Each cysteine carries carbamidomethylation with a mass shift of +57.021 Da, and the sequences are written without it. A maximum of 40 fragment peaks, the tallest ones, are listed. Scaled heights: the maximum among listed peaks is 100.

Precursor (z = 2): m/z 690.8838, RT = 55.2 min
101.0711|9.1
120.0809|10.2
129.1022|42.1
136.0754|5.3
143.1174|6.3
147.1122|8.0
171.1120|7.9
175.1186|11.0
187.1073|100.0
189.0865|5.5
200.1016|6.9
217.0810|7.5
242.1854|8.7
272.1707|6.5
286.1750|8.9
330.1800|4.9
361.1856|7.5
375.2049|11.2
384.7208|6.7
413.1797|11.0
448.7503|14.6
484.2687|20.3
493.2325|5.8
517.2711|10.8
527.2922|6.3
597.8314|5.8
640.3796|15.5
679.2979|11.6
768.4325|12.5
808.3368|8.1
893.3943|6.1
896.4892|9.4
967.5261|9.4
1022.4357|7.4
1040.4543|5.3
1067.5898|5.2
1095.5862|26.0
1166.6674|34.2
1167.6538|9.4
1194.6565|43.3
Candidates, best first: {"REQILQQAQVPA": "99%"}
Theoretical neutral mass: 1379.7521 Da; Share of listed intensity explained: 61%; Bonds covered: 7 of 11; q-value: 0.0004; Protein match: 4-hydroxy-3-methylbut-2-enyl diphosphate reductase (AXG93_4874s1370, A0A176WHG2); Protein's organism: Marchantia polymorpha
Annotation: 187.1073 y2 | 286.1750 y3 | 527.2922 b4 | 640.3796 b5 | 768.4325 b6 | 384.7208 b6 2+ | 896.4892 b7 | 448.7503 b7 2+ | 967.5261 b8 | 484.2687 b8 2+ | 1095.5862 b9 | 1194.6565 b10 | 597.8314 b10 2+ | 1067.5898 a9 | 1166.6674 a10 | 200.1016 int QA | 101.0711 Q immonium
Further peaks fit a co-eluting peptide: SEAKDEIFKDVEGEGSSSR, charge 3, m/z 690.66; its peaks: 175.1186 y1 | 217.0810 b2 | 493.2325 y5 | 679.2979 y7 | 808.3368 y8 | 1022.4357 y10

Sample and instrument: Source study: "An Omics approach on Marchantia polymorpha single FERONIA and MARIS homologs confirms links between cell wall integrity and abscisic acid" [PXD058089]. The sample originates from Marchantia polymorpha. Conditions of this sample: run type: fraction series; material: thallus with rhizoids; pooled conditions: Tak-1, Tak-2, Mpfer-1, Mpmri-1; extract: strong cation exchange fractionation; fraction: SCX fraction 7. The proteins had been digested by trypsin. Instrument: Q Exactive Plus; fragmentation: HCD.